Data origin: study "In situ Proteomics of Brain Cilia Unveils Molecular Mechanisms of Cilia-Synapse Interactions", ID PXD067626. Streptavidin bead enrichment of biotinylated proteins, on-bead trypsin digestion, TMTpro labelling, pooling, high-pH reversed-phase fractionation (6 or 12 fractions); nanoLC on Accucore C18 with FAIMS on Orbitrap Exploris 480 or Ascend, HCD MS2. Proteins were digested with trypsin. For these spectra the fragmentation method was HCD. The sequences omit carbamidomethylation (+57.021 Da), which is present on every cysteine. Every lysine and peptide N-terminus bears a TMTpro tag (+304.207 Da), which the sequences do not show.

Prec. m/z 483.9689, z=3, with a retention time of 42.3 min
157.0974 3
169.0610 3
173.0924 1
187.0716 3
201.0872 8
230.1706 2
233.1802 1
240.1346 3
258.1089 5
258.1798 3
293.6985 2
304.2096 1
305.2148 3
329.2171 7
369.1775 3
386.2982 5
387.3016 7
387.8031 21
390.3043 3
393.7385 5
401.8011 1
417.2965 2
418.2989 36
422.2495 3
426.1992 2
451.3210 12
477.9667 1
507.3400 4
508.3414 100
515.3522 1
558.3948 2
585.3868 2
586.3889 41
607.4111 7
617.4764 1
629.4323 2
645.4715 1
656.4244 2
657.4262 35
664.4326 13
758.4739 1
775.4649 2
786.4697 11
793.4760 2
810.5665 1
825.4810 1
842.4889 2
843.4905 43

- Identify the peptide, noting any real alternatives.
  LPAAEGVGK
ID confidence: 0.99

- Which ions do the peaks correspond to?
  157.0974 = internal GV | 169.0610 = internal EG-H2O | 173.0924 = internal AE-CO | 187.0716 = internal EG | 201.0872 = internal AE | 240.1346 = internal PAA | 258.1089 = internal AEG | 304.2096 = y3^2 | 305.2148 = tag ion | 369.1775 = internal PAAE | 390.3043 = a1 | 418.2989 = b1 | 426.1992 = internal PAAEG | 451.3210 = y1 | 477.9667 = prec-H2O^3 | 508.3414 = y2 | 515.3522 = b2 | 558.3948 = a3 | 586.3889 = b3 | 607.4111 = y3 | 629.4323 = a4 | 657.4262 = b4 | 664.4326 = y4 | 758.4739 = a5 | 775.4649 = y5-H2O | 786.4697 = b5 | 793.4760 = y5 | 825.4810 = b6-H2O | 843.4905 = b6

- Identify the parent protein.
  WD repeat-containing protein 7 (Wdr7, Q920I9), residues 869 to 877.